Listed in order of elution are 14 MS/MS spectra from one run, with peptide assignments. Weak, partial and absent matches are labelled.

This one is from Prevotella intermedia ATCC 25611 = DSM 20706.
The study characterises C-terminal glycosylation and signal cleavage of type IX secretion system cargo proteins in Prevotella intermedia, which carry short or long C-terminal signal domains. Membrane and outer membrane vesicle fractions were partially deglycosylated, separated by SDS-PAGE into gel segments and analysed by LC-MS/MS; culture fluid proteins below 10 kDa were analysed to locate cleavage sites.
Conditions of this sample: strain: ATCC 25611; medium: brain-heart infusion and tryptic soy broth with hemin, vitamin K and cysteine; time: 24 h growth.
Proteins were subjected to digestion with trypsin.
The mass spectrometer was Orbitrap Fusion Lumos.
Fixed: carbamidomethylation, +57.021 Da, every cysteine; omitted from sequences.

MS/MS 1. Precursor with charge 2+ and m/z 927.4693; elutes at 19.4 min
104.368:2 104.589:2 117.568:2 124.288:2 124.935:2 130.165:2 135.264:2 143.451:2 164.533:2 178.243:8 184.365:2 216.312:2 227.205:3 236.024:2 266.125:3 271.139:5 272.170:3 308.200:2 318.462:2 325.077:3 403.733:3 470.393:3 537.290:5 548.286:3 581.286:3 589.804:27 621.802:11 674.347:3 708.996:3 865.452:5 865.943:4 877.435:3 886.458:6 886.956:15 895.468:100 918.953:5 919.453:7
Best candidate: AAQLIDM[Oxidation]RQHHGAHPR
Match confidence: 0.90
Runners-up: none found
Error: +0.7 ppm; Bond coverage: 6 of 15
Peaks accounted for:
895.468	precursor-CH4SO^2+
589.804	y10-CH4SO^2+
621.802	y10^2+
919.453	precursor-NH3^2+ M+1
918.953	precursor-NH3^2+
271.139	b3
537.290	y5
272.170	y2
674.347	y6
548.286	y9^2+

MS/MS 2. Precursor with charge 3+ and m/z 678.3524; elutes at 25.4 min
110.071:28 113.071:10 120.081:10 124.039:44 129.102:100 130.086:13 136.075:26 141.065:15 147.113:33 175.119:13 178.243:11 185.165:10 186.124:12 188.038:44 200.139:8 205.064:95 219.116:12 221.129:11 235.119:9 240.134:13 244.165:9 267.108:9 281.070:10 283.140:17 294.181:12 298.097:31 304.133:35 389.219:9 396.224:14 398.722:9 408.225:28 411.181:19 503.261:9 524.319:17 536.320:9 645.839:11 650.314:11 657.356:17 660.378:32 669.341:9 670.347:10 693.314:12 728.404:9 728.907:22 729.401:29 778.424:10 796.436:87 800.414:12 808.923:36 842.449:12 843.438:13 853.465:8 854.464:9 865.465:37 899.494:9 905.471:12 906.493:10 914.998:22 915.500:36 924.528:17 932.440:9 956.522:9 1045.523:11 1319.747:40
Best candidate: GM[Oxidation]VLCHPGQIKPYKNFK
Match confidence: 0.99
Runners-up: none found
Error: -1.6 ppm; Bond coverage: 11 of 16; Organism: Prevotella intermedia
Peaks accounted for:
129.102	y1-H2O
205.064	b2
796.436	y6
1319.747	y11
865.465	y14^2+
915.500	y15^2+ M+1
808.923	y13^2+
304.133	b3
147.113	y1
660.378	y11^2+
298.097	int(CH)
408.225	y3
110.071	imm H
136.075	imm Y
914.998	y15^2+
728.907	y12^2+
411.181	int(LCH)
524.319	int(PGQIK)
283.140	int(PGQ)
924.528	y7
141.065	b2-CH4SO
396.224	int(PGQI)
240.134	b3-CH4SO
130.086	y1-NH3
294.181	y2
800.414	y13-NH3^2+
1045.523	b10-CH4SO
906.493	y15-NH3^2+
120.081	imm F
503.261	int(PYKN)
235.119	int(HP)
932.440	b9-CH4SO
389.219	int(KPY)
398.722	y6^2+
536.320	y4

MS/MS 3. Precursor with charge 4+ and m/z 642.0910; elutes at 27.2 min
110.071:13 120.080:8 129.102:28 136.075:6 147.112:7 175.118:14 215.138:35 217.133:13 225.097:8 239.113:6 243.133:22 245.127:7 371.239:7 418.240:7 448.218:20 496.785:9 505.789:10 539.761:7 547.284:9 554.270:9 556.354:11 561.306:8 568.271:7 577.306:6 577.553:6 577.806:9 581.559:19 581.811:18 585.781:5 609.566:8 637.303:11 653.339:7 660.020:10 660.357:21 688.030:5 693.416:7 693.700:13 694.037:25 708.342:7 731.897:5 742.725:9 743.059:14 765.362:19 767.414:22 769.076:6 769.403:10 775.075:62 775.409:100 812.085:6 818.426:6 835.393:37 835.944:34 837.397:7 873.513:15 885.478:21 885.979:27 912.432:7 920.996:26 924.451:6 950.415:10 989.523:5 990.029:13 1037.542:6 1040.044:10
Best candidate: IEPFTHAVHAVRPHQGQIETAAR
Match confidence: 0.99
Runners-up: none found
Error: -0.4 ppm; Bond coverage: 12 of 22
Peaks accounted for:
775.409	y21^3+ M+1
775.075	y21^3+
215.138	a2
835.944	y15^2+
885.979	y16^2+ M+1
920.996	y17^2+
694.037	y19^3+ M+1
243.133	b2
767.414	y14^2+
885.478	y16^2+
660.357	y18^3+ M+1
581.559	y21^4+
581.811	y21^4+ M+1
743.059	y20^3+ M+1
175.118	y1
110.071	imm H
693.700	y19^3+
660.020	y18^3+
1040.044	y19^2+
742.725	y20^3+
547.284	y5
554.270	int(PFTHA)
120.080	imm F
418.240	y4
653.339	int(PFTHAV)
731.897	y13^2+
989.523	y18^2+

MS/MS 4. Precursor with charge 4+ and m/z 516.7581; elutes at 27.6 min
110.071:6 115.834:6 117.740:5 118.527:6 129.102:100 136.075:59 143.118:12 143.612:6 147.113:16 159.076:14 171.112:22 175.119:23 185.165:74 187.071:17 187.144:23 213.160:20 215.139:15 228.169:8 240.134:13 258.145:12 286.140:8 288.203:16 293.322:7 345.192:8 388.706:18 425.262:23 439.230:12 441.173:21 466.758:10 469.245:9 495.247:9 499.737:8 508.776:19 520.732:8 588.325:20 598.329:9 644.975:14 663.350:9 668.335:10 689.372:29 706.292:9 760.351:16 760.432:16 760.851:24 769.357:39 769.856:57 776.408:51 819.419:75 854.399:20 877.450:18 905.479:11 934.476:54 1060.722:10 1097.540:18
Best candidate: LGEVKPGNGDYGTSTYHIR
Match confidence: 0.99
Runners-up: none found
Error: -1.9 ppm; Bond coverage: 11 of 18
Peaks accounted for:
136.075	imm Y
769.856	y14^2+ M+1
934.476	y8
776.408	y6
769.357	y14^2+
689.372	y5
760.851	y14-H2O^2+ M+1
175.119	y1
425.262	y3
171.112	b2
441.173	int(PGNGD)
588.325	y4
1097.540	y9
877.450	y7
388.706	y6^2+
187.071	int(GE)
288.203	y2
760.351	y14-H2O^2+
159.076	int(GT)
439.230	y7^2+
143.118	a2
228.169	int(VK)
286.140	int(GEV)
345.192	y5^2+
110.071	imm H

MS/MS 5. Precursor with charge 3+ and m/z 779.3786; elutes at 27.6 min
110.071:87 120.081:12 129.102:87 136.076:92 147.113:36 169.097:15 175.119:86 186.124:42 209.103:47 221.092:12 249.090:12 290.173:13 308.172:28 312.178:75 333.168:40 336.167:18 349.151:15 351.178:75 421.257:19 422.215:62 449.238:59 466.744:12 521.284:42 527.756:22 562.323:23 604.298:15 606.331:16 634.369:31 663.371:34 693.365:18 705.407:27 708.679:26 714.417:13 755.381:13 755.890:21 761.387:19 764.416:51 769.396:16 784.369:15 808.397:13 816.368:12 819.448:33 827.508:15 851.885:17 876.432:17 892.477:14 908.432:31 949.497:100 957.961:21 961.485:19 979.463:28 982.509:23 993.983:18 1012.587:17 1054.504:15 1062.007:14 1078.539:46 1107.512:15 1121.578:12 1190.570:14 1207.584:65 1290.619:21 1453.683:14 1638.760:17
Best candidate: NVHAVIANYM[Oxidation]EEGQTTLHHR
Match confidence: 0.99
Runners-up: none found
Error: +0.5 ppm; Bond coverage: 18 of 19
Peaks accounted for:
949.497	y8
136.076	imm Y
110.071	imm H
175.119	y1
312.178	y2
351.178	b3
1207.584	y10
422.215	b4
449.238	y3
764.416	y6
209.103	int(HA)
1078.539	y9
521.284	b5
186.124	a2
333.168	b3-H2O
663.371	y5
819.448	b8
908.432	y15^2+
634.369	b6
308.172	int(VHA)
705.407	b7
982.509	b9
562.323	y4
1290.619	y11-CH4SO
957.961	y16^2+
421.257	int(HAVI)
1638.760	y14-CH4SO
851.885	y14^2+
876.432	y15-CH4SO^2+
349.151	int(ANY)
604.298	y10^2+
784.369	y13-CH4SO^2+
1453.683	y12-CH4SO
892.477	y7
1062.007	y18^2+
466.744	y8-NH3^2+
816.368	y13^2+

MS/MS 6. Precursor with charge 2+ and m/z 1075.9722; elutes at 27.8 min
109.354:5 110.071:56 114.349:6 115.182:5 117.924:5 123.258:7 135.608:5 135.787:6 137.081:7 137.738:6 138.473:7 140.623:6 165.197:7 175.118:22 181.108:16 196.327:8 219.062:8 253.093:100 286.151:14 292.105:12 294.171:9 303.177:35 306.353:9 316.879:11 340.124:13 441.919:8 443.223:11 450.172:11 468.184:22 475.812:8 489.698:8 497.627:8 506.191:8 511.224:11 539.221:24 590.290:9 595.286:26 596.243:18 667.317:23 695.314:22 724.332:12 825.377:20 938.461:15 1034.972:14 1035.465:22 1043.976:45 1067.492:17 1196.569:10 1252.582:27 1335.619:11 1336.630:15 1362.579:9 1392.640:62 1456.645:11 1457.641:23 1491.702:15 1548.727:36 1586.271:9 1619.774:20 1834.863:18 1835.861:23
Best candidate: HDSQAGVGM[Oxidation]GQELTEYEQR
Match confidence: 0.99
Runners-up: none found
Error: -1.7 ppm; Bond coverage: 14 of 18
Peaks accounted for:
253.093	b2
1392.640	y12-CH4SO
110.071	imm H
1043.976	precursor-CH4SO^2+
1548.727	y14-CH4SO
303.177	y2
1252.582	y10
595.286	y4
539.221	b5
1835.861	y17-CH4SO M+1
667.317	a7
695.314	b7
175.118	y1
468.184	b4
825.377	y6
1619.774	y15-CH4SO
1834.863	y17-CH4SO
596.243	b6
1067.492	y8
1336.630	y11-CH4SO M+1
1491.702	y13-CH4SO
938.461	y7
286.151	y2-NH3
340.124	b3
724.332	y5
450.172	b4-H2O
1456.645	y12
511.224	a5
1335.619	y11-CH4SO

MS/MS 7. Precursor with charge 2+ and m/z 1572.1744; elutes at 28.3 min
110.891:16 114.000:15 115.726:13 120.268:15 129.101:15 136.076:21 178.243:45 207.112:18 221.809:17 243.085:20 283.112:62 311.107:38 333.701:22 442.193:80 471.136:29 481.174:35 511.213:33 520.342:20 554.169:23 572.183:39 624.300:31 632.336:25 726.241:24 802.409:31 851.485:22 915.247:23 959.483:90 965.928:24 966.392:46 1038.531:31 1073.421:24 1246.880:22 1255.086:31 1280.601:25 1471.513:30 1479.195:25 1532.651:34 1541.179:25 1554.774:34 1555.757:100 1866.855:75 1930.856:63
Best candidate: M[Oxidation]YCTPASADSIPSSQGQEDHVSM[Oxidation]GANAATK
Match confidence: 0.60
Runners-up: none found
Peaks accounted for:
442.193	int(PASAD)
1866.855	y19-CH4SO
1930.856	y19
283.112	a2
572.183	b4
311.107	b2
802.409	y9-CH4SO
1038.531	y11-CH4SO
471.136	b3
632.336	y7
965.928	y19^2+
554.169	b4-H2O
136.076	imm Y
129.101	y1-H2O

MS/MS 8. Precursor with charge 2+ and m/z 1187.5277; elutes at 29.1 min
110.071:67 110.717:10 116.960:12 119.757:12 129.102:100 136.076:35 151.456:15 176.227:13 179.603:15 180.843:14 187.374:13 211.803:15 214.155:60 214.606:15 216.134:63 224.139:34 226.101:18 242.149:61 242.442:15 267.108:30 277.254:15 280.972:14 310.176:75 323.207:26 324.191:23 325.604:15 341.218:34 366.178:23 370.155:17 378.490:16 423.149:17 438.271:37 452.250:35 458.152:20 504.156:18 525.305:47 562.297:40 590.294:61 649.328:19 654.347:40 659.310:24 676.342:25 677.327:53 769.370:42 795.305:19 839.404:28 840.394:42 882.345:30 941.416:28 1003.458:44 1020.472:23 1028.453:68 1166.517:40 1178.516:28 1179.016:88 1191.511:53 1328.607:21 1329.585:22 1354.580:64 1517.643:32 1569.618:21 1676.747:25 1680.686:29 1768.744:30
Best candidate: QLVEHSYYYYSGDDESKYK
Match confidence: 0.99
Runners-up: none found
Error: -1.2 ppm; Bond coverage: 13 of 18; Organism: Prevotella intermedia
Peaks accounted for:
129.102	y1-H2O
1179.016	precursor-NH3^2+
310.176	y2
1028.453	y9
110.071	imm H
1354.580	y11
216.134	int(SK)
242.149	b2
590.294	b5-NH3
214.155	a2
1191.511	y10
677.327	b6-NH3
525.305	y4
1003.458	b8-NH3
840.394	b7-NH3
769.370	y6
1166.517	b9-NH3
654.347	y5
438.271	y3
136.076	imm Y
452.250	b4-H2O
224.139	b2-H2O
341.218	b3
1517.643	y12
267.108	int(EH)
1680.686	y13
941.416	y8
1178.516	precursor-H2O^2+
839.404	b7-H2O
323.207	b3-H2O
676.342	b6-H2O
324.191	b3-NH3
366.178	int(VEH)
1020.472	b8
1329.585	b10-NH3
1328.607	b10-H2O
423.149	int(YSGD)

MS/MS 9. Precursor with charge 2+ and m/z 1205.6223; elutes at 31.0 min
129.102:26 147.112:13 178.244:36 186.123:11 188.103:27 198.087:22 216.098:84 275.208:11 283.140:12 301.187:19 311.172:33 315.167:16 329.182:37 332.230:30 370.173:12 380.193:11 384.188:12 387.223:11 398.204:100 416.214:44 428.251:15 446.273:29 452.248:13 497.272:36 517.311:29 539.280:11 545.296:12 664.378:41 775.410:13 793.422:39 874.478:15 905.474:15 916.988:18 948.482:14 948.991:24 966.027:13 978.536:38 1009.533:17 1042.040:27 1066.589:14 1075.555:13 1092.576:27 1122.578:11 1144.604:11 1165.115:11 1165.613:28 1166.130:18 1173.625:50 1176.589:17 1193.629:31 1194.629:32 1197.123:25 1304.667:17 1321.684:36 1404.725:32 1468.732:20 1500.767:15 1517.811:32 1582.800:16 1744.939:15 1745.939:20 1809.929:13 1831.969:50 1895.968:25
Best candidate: NTLSVSGGLLM[Oxidation]QTNGKEFANGKK
Match confidence: 0.99
Runners-up: none found
Error: -0.9 ppm; Bond coverage: 16 of 22
Peaks accounted for:
398.204	b4-H2O
216.098	b2
1173.625	precursor-CH4SO^2+
1831.969	y18-CH4SO
416.214	b4
664.378	y6
793.422	y7
978.536	y9
329.182	b3
497.272	b5-H2O
1321.684	y12
311.172	b3-H2O
1194.629	y11 M+1
1404.725	y13-CH4SO
1517.811	y14-CH4SO
1193.629	y11
332.230	y3
446.273	y4
517.311	y5
188.103	a2
1092.576	y10
129.102	y1-H2O
1895.968	y18
948.991	y18^2+ M+1
198.087	b2-H2O
1468.732	y13
1745.939	y17-CH4SO M+1
301.187	a3
1304.667	y12-NH3
315.167	int(GKE)
1744.939	y17-CH4SO
948.482	y18^2+
1075.555	y10-NH3
147.112	y1
775.410	y7-H2O
387.223	int(LSVS)
275.208	y2
186.123	int(GK)

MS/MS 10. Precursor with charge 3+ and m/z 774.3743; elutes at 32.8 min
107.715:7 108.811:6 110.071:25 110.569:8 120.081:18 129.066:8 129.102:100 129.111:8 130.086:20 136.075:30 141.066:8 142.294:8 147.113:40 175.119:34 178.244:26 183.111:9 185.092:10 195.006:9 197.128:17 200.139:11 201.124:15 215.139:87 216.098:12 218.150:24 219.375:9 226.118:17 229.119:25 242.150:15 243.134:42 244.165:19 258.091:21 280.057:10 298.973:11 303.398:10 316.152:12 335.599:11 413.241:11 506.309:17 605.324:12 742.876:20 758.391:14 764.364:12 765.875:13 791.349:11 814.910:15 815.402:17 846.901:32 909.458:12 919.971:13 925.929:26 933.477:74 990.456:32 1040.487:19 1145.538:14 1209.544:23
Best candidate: ELVESAPCIIKENM[Oxidation]SQEEAK
Match confidence: 0.75
Runners-up: QLVESAPCIIKENM[Oxidation]SQEEAK isolated at M+1 0.15
The evidence is split between these peptides.
Peaks accounted for for the leading candidate:
129.102	y1-H2O
215.139	a2
243.134	b2
147.113	y1
846.901	y14^2+
990.456	y17^2+
925.929	y16^2+
218.150	y2
1209.544	y10
130.086	y1-NH3
201.124	y2-NH3
1145.538	y10-CH4SO
316.152	int(VES)
200.139	y2-H2O

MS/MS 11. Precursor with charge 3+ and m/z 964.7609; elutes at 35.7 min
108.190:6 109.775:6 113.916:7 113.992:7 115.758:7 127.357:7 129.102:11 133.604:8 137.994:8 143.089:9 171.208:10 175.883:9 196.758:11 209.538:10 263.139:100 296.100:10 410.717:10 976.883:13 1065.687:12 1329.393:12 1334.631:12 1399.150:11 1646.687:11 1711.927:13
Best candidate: KAESSNVESGETLSTM[Oxidation]DEM[Oxidation]ENSKLPF
Match confidence: 0.60
Runners-up: none found
Peaks accounted for:
263.139	y2

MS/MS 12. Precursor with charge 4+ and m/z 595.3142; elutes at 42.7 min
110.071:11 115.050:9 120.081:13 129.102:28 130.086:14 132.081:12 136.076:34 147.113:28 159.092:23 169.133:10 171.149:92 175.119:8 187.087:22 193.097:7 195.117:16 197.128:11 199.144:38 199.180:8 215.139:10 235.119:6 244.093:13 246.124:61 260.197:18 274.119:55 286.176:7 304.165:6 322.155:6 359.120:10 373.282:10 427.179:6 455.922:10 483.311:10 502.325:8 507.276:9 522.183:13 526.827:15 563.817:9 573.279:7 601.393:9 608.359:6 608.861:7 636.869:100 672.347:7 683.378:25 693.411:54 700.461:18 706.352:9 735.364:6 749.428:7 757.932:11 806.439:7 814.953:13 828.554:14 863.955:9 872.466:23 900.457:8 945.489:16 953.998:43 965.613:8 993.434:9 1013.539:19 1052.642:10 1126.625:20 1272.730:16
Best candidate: VVSWYDNEIGYSHKVVELIK
Match confidence: 0.99
Runners-up: none found
Error: -1.7 ppm; Bond coverage: 18 of 19
Peaks accounted for:
636.869	y11^2+
171.149	a2
246.124	int(SW-CO)
274.119	int(SW)
693.411	y12^2+
953.998	y16^2+
199.144	b2
136.076	imm Y
147.113	y1
129.102	y1-H2O
872.466	y15^2+
159.092	imm W
260.197	y2
700.461	y6
945.489	y16-NH3^2+
1272.730	y11
526.827	y9^2+
828.554	y7
130.086	y1-NH3
244.093	int(NE)
522.183	int(YDNE)
814.953	y14^2+
757.932	y13^2+
110.071	imm H
373.282	y3
359.120	int(DNE)
1052.642	y9
483.311	y8^2+
601.393	y5
993.434	b8
863.955	y15-NH3^2+
502.325	y4
965.613	y8
806.439	y14-NH3^2+
608.861	y10^2+ M+1
286.176	b3
608.359	y10^2+

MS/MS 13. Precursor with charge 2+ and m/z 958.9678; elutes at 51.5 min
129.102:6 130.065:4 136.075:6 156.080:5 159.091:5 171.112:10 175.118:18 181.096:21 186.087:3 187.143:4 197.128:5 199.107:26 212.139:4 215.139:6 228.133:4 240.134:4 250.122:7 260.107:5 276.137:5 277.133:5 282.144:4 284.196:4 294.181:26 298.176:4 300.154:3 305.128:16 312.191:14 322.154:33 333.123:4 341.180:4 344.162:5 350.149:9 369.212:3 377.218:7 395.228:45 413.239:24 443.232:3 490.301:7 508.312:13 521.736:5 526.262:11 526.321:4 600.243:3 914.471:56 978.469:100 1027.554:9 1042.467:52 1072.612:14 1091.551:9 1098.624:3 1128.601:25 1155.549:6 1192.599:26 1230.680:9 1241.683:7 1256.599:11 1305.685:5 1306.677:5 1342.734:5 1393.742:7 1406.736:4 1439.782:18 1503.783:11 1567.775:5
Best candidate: WYPTITIPVM[Oxidation]VYM[Oxidation]DR
Match confidence: 0.90
Runners-up: none found
Error: -0.1 ppm; Bond coverage: 6 of 14
Peaks accounted for:
978.469	y8-CH4SO
1042.467	y8
322.154	a2
1192.599	y10-CH4SO
175.118	y1
1503.783	y13-CH4SO
1256.599	y10
350.149	b2
1091.551	y9-CH4SO
136.075	imm Y
1155.549	y9
1567.775	y13
159.091	imm W
521.736	y8^2+
1305.685	y11-CH4SO
1406.736	y12-CH4SO
600.243	y4

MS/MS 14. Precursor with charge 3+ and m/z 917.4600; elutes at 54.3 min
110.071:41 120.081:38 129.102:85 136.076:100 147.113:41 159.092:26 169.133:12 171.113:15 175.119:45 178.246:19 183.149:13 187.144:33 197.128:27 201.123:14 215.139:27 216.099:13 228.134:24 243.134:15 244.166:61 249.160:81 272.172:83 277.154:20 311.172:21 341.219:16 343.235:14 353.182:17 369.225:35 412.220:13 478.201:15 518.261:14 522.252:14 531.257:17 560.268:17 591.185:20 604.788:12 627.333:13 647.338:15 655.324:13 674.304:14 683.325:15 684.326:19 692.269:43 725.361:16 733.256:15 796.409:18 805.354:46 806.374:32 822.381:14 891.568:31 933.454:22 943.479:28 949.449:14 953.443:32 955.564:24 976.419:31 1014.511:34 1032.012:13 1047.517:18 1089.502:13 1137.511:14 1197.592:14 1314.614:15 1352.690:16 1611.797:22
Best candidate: SRMDSDLKQFLQVLIAACNGGSDPK
Match confidence: 0.98
Runners-up: none found
Error: +2.0 ppm; Bond coverage: 12 of 24; Organism: Prevotella intermedia
Peaks accounted for:
129.102	y1-H2O
244.166	y2
805.354	b7
692.269	b6
147.113	y1
120.081	imm F
976.419	y10
933.454	b8
531.257	b9^2+
560.268	y6
341.219	int(LQV)
725.361	b12^2+
674.304	y7
522.252	b9-H2O^2+
1089.502	y11
604.788	b10^2+